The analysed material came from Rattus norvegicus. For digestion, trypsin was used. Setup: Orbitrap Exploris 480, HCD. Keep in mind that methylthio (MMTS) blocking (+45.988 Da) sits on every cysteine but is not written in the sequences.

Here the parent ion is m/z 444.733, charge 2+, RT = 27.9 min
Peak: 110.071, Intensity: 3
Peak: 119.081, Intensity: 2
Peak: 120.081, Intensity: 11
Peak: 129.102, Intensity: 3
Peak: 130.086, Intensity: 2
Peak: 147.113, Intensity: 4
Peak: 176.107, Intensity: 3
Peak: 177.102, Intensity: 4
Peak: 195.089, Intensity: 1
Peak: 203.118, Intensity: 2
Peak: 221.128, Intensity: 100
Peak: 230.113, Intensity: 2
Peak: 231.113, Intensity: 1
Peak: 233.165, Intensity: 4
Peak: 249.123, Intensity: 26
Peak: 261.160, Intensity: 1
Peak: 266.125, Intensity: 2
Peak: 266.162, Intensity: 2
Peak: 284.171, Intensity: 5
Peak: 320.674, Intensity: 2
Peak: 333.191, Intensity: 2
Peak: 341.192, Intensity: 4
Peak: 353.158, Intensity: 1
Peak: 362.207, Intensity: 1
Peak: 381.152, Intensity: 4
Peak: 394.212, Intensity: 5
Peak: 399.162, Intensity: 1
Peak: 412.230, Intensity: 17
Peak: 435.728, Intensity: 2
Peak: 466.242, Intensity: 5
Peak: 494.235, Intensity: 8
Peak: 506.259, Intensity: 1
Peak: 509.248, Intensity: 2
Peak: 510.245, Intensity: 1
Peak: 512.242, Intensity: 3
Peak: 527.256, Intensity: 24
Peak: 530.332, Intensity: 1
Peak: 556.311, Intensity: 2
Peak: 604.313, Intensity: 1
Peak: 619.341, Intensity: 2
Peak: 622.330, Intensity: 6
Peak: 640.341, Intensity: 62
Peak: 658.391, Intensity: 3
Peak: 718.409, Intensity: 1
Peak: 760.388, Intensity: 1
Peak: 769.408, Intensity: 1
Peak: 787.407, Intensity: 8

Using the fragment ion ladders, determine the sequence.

The 2+ precursor at m/z 444.733 corresponds to a neutral mass of 887.451 Da.

Start at 19.018 (water plus a proton) and follow the y series from the C-terminus:
y1 147.113: +128.095 = K
y2 284.171: +137.058 = H
y3 341.192: +57.021 = G
y4 412.230: +71.038 = A
y5 527.256: +115.026 = D
y6 640.341: +113.085 = L/I
y7 787.407: +147.066 = F
Gap from the last y ion to MH+: 101.05 = T

b ions in order from the N-terminus, measured from a proton (1.007):
b2 249.123: +248.116 = a gap, perhaps F + T
b3 362.207: +113.084 = L/I

Matched peptide: TFLDAGHK. Calculated mass: 887.450 Da. The masses do not tell L from I, so that choice is not read from the ladders.

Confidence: very high, 99%
Ions assigned: H immonium (110.071); F immonium (120.081); y1-H2O (129.102); y1-NH3 (130.086); y1 (147.113); internal-GH (195.089); a2 (221.128); b2-H2O (231.113); internal-FL-CO (233.165); b2 (249.123); internal-FL (261.160); internal-AGH (266.125); y2-H2O (266.162); y2 (284.171); y6²⁺ (320.674); y3 (341.192); b3 (362.207); internal-DAGH (381.152); y7²⁺ (394.212); y4 (412.230); precursor-H2O²⁺ (435.728); y5-H2O (509.248); y5 (527.256); y6-H2O (622.330); y6 (640.341); y7 (787.407)